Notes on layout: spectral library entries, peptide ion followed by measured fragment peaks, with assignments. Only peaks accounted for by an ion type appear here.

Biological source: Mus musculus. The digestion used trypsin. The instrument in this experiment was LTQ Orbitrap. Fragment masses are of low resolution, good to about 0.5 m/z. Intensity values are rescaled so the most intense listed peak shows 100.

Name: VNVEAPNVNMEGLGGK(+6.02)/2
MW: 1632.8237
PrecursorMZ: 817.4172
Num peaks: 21
313.3 3 b3
414.2 5 a4
437.4 3 y5
442.2 4 b4
485.4 2 a5
495.4 6 b5-H2O
496.2 7 b5-NH3
513.3 13 b5
561.4 3 y11++
566.3 3 y6
596.8 3 y12++
697.4 3 y7
710.8 13 y14++
794.5 5 y8-NH3
910.5 2 y9
1024.6 2 y10
1121.5 100 y11
1192.7 28 y12
1321.6 11 y13
1367.5 5 b13
1420.7 2 y14
Posterior probability: 0.99

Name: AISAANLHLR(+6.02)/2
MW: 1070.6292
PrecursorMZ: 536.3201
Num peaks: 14
272.1 8 b3
294.3 13 y2
400.9 8 y7++
431.3 24 y3
444.4 89 y8++
500.4 13 a6
527.6 100 precursor-H2O++
544.5 8 y4
658.5 29 y5
729.6 22 y6
778.5 10 b8
800.6 19 y7
887.6 57 y8
891.5 10 b9
Posterior probability: 0.99

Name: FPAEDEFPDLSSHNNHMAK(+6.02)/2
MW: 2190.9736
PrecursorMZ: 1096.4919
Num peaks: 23
560.2 21 b5
689.3 14 b6
720.5 10 y6
808.3 21 a7
817.0 12 y14++
836.4 22 b7
874.4 12 y15++
939.0 55 y16++
944.3 18 y8
965.4 11 y17-H2O++
974.6 32 y17++
985.0 34 b17++
1020.6 57 b18++
1023.2 19 y18++
1031.5 38 y9
1048.3 40 b9
1127.6 14 y10-NH3
1144.6 54 y10
1339.7 19 y12-NH3
1356.7 100 y12
1357.8 16 y12 isotope
1503.6 23 y13
1632.7 22 y14
Posterior probability: 0.99